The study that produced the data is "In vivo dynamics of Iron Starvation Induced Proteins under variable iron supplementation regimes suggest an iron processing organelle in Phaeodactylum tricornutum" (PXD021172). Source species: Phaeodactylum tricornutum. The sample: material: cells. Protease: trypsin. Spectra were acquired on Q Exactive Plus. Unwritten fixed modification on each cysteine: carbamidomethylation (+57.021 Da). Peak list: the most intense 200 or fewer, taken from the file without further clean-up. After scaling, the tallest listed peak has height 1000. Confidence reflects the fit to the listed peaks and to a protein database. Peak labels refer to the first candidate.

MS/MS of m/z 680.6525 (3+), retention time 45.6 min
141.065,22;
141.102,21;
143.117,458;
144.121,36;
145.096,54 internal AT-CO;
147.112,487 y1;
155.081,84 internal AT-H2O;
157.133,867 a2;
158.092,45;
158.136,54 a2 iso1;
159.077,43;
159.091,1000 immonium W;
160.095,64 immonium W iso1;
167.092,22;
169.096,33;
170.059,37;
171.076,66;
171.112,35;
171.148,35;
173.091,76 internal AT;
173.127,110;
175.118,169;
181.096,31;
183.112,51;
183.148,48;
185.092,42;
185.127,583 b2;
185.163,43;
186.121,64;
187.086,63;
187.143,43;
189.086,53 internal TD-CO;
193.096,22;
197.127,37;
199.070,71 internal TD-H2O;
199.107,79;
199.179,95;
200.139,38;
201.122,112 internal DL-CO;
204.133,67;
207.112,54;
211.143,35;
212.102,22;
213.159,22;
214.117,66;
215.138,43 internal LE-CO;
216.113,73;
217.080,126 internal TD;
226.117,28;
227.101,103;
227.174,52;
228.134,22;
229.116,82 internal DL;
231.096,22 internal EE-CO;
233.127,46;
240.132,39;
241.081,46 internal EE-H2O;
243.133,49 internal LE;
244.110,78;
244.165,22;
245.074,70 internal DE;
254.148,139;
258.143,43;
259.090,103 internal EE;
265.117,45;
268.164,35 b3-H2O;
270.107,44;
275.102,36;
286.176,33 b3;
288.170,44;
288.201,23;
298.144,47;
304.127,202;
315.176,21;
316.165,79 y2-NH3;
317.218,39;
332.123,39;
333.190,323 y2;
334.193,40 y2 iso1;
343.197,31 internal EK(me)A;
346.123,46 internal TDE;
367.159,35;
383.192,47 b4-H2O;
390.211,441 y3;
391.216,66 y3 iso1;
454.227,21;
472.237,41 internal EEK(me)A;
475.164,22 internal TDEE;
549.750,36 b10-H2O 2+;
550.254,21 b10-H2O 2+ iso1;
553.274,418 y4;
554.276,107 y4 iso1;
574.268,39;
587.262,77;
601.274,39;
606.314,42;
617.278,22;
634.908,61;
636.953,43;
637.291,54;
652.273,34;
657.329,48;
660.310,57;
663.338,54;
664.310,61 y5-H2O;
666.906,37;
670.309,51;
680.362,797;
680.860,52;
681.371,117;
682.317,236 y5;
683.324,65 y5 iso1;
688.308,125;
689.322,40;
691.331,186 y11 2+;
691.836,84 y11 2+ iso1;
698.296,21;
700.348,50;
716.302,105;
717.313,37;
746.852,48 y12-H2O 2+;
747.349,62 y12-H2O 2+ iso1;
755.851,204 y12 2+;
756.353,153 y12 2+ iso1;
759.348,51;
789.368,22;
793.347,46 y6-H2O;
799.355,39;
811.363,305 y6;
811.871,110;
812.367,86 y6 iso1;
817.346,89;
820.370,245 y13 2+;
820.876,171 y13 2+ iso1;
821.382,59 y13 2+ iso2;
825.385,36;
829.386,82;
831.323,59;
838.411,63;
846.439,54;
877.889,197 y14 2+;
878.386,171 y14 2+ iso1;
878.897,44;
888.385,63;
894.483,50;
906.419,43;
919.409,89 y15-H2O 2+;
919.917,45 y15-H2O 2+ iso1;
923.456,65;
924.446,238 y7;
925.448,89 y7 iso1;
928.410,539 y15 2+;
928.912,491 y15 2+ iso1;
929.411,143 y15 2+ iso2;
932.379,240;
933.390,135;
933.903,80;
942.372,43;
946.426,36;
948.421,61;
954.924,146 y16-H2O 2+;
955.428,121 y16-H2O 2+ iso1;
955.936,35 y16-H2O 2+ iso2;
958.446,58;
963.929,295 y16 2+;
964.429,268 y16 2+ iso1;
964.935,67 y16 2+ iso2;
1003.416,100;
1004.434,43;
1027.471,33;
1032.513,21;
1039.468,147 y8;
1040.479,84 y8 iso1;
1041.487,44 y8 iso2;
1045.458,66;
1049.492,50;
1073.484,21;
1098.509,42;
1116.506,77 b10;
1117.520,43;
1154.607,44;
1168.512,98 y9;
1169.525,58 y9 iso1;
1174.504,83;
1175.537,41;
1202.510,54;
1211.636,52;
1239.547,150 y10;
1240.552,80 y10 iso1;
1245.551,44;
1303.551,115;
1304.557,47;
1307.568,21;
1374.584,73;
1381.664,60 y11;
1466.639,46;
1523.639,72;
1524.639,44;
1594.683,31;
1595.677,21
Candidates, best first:
- LATDEEK(me)AEDLEEYGWK, very likely
Modified residues: methylation on K7
Molecular formula: C90H134N20O34
Mass error: -0.7 ppm
Cleavages seen: 16 of 16
Source protein: Transmembrane 9 superfamily member (PTTT1_LOCUS18397, A0A8J9TK26)
Species: Phaeodactylum tricornutum